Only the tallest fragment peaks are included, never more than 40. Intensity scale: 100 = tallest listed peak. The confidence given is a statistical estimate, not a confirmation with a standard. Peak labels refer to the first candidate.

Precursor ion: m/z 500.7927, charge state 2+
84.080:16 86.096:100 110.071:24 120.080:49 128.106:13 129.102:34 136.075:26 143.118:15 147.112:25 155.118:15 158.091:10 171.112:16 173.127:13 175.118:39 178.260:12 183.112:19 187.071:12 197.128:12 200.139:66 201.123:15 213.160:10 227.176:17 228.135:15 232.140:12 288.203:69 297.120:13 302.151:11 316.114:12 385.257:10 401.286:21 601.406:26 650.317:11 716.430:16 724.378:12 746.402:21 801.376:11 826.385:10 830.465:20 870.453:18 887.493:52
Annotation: 175.118 y1 +R; 288.203 y2 +L; 401.286 y3 +L; 601.406 y5 +SI; 716.430 y6 +D; 830.465 y7 +N; 887.493 y8 +G; 171.112 b2 +LG; 158.091 y1-NH3; 143.118 a2; 173.127 int SI-CO; 183.112 int SI-H2O; 201.123 int SI; 227.176 int IL; 86.096 imm(L/I)
Match: LGNDSILLR
Probability correct: 0.99
Precursor mass error: -0.4 ppm
Backbone bonds with an ion: 7 of 8
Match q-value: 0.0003

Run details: Protease: trypsin. Fragmented by HCD.